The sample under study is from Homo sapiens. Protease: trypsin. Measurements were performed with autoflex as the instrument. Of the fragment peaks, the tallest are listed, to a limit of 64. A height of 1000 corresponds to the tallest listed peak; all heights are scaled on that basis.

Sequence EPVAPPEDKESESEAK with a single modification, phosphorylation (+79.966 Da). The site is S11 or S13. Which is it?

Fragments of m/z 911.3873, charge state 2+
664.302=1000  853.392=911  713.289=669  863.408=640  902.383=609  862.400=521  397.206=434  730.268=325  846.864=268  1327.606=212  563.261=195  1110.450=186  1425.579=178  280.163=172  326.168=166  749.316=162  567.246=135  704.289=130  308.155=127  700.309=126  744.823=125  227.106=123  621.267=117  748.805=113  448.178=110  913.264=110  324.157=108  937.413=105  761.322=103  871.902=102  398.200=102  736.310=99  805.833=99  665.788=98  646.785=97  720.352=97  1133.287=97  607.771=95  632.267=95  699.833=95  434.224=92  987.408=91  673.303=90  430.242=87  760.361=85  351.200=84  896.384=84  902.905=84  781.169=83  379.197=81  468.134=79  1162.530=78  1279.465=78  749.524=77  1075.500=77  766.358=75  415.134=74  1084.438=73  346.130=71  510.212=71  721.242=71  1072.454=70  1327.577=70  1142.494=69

site: S11 | peptide: EPVAPPEDKES(+79.97)ESEAK. The evidence from y4 at 434.224 and y5 at 563.261 fits S11 and not S13.

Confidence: 98%
Marked peaks: 434.224 = y4 | 563.261 = y5 | 730.268 = y6 | 987.408 = y8 | 1425.579 = y12 | 713.289 = y12^2 | 748.805 = y13^2 | 846.864 = y15^2 | 227.106 = b2 | 326.168 = b3 | 397.206 = b4 | 720.352 = b7 | 761.322 = y7-98 | 1084.438 = y9-18 | 567.246 = y10-98^2 | 1327.606 = y12-98 | 664.302 = y12-98^2 | 704.289 = y12-18^2 | 699.833 = y13-98^2 | 308.155 = b3-18 | 379.197 = b4-18 | 1075.500 = b10-17 | 621.267 = b11-18^2 | 862.400 = precursor-98^2 | 902.383 = precursor-18^2